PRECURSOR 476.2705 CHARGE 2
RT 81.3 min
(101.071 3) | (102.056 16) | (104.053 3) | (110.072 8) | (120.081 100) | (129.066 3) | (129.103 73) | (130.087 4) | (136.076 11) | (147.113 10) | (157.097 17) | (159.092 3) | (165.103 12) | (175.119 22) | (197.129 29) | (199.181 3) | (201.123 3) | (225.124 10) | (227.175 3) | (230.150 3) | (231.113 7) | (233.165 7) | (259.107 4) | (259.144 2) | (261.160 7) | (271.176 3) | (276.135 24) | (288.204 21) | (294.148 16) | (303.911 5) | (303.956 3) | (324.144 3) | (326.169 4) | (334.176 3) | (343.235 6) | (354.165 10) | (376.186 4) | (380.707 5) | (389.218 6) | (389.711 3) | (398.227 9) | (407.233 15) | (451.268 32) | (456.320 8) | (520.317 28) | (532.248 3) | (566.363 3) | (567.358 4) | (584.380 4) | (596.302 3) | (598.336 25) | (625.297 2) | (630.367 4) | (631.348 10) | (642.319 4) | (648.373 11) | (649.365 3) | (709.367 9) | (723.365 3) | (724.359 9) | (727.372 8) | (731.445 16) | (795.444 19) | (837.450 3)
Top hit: GVFQILM(+15.99)K
Confidence in the match: 0.99
Mods: oxidation on M7 | Elemental formula: C44H74N10O11S | Theoretical neutral mass: 950.5259 Da | Mass error: +0.5 ppm | From protein: Normal mucosa of esophagus-specific gene 1 protein (Nmes1, Q810Q5) | Protein positions: 2-9 | Species: Mus musculus | Residues the ladder does not order: G1-V2
Fragment annotation: Q immonium = 101.071, M immonium = 104.053, F immonium = 120.081, a2+ = 129.103, y1-NH3+ = 130.087, y1+ = 147.113, b2+ = 157.097, internal-IL-CO = 199.181, internal-IL = 227.175, y2-CH4SO+ = 230.150, internal-FQ = 276.135, y2+ = 294.148, y3-CH4SO+ = 343.235, internal-FQI = 389.218, y6-NH3++ = 389.711, y6++ = 398.227, y3+ = 407.233, y4-CH4SO+ = 456.320, y4+ = 520.317, y5-CH4SO+ = 584.380, y5-NH3+ = 631.348, y5+ = 648.373, y6-CH4SO+ = 731.445, y6+ = 795.444

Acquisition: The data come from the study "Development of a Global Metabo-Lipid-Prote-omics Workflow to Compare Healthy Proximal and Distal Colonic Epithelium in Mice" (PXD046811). The sample material stems from Mus musculus. Sample details: genotype: wild type; health: healthy. Proteins were proteolysed with trypsin. Fragmentation by HCD; spectra measured on Q Exactive HF-X.